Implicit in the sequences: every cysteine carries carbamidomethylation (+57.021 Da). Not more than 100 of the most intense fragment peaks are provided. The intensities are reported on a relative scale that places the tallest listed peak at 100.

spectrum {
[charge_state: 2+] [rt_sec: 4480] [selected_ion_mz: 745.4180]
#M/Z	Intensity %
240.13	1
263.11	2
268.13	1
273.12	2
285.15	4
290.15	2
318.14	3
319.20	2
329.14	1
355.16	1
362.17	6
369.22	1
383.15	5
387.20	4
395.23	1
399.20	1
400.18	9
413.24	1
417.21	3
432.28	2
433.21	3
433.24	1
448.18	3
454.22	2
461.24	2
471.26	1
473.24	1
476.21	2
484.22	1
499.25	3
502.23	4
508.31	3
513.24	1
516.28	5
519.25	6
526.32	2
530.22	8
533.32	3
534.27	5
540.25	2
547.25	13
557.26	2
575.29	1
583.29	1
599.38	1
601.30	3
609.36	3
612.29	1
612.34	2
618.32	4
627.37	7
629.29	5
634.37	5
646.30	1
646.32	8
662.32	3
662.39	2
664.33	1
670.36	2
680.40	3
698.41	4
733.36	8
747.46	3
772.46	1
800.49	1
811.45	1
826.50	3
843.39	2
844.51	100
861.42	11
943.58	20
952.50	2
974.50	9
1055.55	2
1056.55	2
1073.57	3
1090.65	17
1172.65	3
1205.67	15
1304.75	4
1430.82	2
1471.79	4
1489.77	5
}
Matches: {"ANVDFVPLTTLTAK": "99%"}
Share of listed intensity explained: 64%; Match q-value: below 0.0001; Protein match: Apolipoprotein B (APOB, A0A673Z788); Position in protein: 3523-3536; Neutral mass: 1488.821 Da
Peak labels: 844.51 (y8), 943.58 (y9), 1090.65 (y10), 1205.67 (y11), 547.25 (b5), 400.18 (b4), 646.32 (b6), 530.22 (b5-NH3), 627.37 (PLTTLT internal), 519.25 (a5), 362.17 (VDF internal), 383.15 (b4-NH3), 629.29 (b6-NH3), 634.37 (y6), 618.32 (a6), 285.15 (b3), 1304.75 (y12), 826.50 (y8-H2O), 747.46 (y7), 533.32 (y5), 432.28 (y4), 526.32 (PLTTL internal), 476.21 (NVDF internal), 319.20 (y3), 461.24 (VDFV internal), 329.14 (NVD internal), 413.24 (PLTT internal), 268.13 (b3-NH3)

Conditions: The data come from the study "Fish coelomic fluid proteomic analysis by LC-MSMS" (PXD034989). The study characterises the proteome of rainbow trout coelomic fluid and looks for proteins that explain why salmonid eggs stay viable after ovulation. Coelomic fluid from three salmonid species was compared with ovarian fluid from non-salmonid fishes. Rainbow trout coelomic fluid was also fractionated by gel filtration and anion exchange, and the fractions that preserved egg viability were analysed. Proteolytic enzyme: trypsin. These spectra were measured on timsTOF Pro.